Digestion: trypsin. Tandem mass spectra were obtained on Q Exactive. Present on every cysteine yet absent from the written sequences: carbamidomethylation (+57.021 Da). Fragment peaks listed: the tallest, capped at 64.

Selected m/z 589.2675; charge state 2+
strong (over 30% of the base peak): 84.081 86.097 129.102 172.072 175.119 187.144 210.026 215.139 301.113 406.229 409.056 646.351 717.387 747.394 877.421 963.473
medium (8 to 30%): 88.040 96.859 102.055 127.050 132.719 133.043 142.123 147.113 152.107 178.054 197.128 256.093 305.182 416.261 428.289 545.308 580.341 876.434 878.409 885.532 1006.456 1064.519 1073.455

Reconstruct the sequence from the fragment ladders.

Taking the precursor at m/z 589.2675 with its charge of 2+, we get a neutral mass of 1176.520 Da.

y ions in order from the C-terminus, measured from water plus a proton (19.018):
y1 175.119: +156.101 = R
y3 416.261: +241.142 = possibly L/I + Q (order not shown)
y4 545.308: +129.047 = E
y5 646.351: +101.043 = T
y6 717.387: +71.036 = A
y7 877.421: +160.034 = C(+57.02)
y8 1006.456: +129.035 = E
From the final y ion to the full peptide (MH+): 171.07 = possibly G + N (order not shown)

b ladder, read from the N-terminal end, beginning with a proton (1.007):
b2 172.072: +171.065 = possibly G + N (order not shown)
b3 301.113: +129.041 = E

Reading, N- to C-terminus: (171.065 Da)ECATE(241.142 Da)R (unresolved stretches are given as masses).

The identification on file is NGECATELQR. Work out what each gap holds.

171.065 Da is NG, whose residues add up to 171.064.
241.142 Da is LQ, whose residues add up to 241.143.
Peptide mass: 1176.519 Da (calculated).

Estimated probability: 0.99
Peak identities: 86.097 (imm(L/I)); 102.055 (imm(E)); 133.043 (imm(C(cam))); 172.072 (b2); 175.119 (y1); 301.113 (b3); 416.261 (y3); 545.308 (y4); 646.351 (y5); 717.387 (y6); 877.421 (y7); 1006.456 (y8)
Likely interfering peptide: LTSENNITTGK [z=2] - 147.113 (y1); 215.139 (b2); 305.182 (y3); 406.229 (y4); 747.394 (y7); 963.473 (y9); 1064.519 (y10)